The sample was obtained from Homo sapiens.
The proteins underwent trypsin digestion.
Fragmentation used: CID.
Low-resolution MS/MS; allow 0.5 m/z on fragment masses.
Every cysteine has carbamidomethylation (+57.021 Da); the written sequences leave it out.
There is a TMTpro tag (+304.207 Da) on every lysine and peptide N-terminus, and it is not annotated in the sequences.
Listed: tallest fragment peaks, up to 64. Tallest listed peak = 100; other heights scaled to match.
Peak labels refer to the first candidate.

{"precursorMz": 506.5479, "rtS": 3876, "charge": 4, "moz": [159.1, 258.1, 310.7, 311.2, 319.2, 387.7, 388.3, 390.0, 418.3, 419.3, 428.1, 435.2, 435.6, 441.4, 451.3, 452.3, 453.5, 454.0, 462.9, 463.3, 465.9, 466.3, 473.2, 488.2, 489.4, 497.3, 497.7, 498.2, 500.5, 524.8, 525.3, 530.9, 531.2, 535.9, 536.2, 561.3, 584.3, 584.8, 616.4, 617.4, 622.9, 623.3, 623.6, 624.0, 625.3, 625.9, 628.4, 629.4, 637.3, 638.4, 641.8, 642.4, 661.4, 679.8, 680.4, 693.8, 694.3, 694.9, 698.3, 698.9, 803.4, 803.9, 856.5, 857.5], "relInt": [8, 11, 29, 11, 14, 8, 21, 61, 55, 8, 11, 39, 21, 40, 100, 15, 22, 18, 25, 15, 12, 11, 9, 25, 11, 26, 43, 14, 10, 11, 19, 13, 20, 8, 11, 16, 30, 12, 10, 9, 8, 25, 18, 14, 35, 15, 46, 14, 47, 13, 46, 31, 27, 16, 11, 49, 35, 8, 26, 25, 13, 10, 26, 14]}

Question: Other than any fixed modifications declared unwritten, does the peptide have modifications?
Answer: No, nothing to report.

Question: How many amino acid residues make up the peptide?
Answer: It contains 12 residues.

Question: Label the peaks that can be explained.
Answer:
m/z 451.3: y1
m/z 637.3: y2
m/z 319.2: y2^2
m/z 387.7: y3^2
m/z 584.3: y7^2
m/z 390.0: y7^3
m/z 641.8: y8^2
m/z 698.3: y9^2
m/z 803.4: y11^2
m/z 418.3: b1
m/z 628.4: b3
m/z 856.5: b5
m/z 497.7: b6^2
m/z 561.3: b7^2
m/z 625.3: b9^2
m/z 693.8: b10^2
m/z 159.1: W immonium
m/z 419.3: b1 M+1
m/z 452.3: y1 M+1
m/z 629.4: b3 M+1
m/z 638.4: y2 M+1
m/z 857.5: b5 M+1

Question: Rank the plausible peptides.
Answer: {"LPLLDHQGAHWK": "99%"}